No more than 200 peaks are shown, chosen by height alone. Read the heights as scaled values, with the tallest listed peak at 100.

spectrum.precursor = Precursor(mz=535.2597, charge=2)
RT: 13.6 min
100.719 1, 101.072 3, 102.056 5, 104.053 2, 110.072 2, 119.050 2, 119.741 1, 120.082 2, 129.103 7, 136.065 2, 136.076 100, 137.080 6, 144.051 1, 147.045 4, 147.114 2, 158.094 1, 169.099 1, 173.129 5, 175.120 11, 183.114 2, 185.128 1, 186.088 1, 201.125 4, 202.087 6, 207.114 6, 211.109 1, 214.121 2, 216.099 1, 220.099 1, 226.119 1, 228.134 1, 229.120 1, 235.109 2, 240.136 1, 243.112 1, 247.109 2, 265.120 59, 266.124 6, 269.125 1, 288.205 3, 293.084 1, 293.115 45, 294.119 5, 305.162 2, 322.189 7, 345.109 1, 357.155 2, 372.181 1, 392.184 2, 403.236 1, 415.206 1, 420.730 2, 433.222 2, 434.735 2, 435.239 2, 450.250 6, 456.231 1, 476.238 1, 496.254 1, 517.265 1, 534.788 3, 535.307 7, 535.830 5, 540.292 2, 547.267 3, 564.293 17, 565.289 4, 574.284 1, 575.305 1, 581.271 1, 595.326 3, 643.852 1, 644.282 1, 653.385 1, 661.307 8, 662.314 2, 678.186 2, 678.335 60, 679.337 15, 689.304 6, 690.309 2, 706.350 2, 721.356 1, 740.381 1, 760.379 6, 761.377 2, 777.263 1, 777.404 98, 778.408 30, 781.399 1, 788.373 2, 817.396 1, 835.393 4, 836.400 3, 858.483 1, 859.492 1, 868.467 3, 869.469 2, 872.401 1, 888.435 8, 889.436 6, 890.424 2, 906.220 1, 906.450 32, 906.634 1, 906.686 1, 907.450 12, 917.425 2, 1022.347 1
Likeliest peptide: YEVNNQFR, almost certain, 99%
Modified residues: none | Mass error: +5.6 ppm | Intensity explained: 79% | Bonds covered: 7 of 7 | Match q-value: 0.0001 | Protein: CTP synthase (pyrG, A0A8S0XAF1) | Residues: 464-471
Labelled peaks: 101.07: Imm-Q | 102.06: Imm-E | 120.08: Imm-F | 136.08: Imm-Y | 137.08: Imm-Y isotope | 158.09: y1-NH3+ | 175.12: y1+ | 201.13: internal-EV-CO | 211.11: internal-EV-H2O | 214.12: internal-VN | 229.12: internal-EV | 243.11: internal-NQ | 265.12: a2+ | 266.12: a2+ isotope | 293.12: b2+ | 294.12: b2+ isotope | 305.16: y2-NH3+ | 322.19: y2+ | 357.16: internal-NNQ | 392.18: b3+ | 433.22: y3-NH3+ | 450.25: y3+ | 547.27: y4-NH3+ | 564.29: y4+ | 661.31: y5-NH3+ | 662.31: y5-NH3+ isotope | 678.34: y5+ | 679.34: y5+ isotope | 760.38: y6-NH3+ | 761.38: y6-NH3+ isotope | 777.40: y6+ | 778.41: y6+ isotope | 888.44: y7-H2O+ | 889.44: y7-H2O+ isotope | 906.45: y7+ | 907.45: y7+ isotope
Likely also present: AYEMVEEAK (2+), giving 147.11: y1+ | 235.11: b2+ | 476.24: y4+ | 575.31: y5+ | 706.35: y6+ | 835.39: y7+

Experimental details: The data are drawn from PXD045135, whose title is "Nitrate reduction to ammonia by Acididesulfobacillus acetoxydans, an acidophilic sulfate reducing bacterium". The sample comes from Acididesulfobacillus acetoxydans. Experimental condition: strain: DSM 29876; material: cells; medium: anoxic basal medium with glycerol and yeast extract; time: mid-exponential phase; treatment: nitrate as electron acceptor (20 mM nitrate). Digestion protease: trypsin. Spectra from Orbitrap Exploris 480, fragmentation method HCD.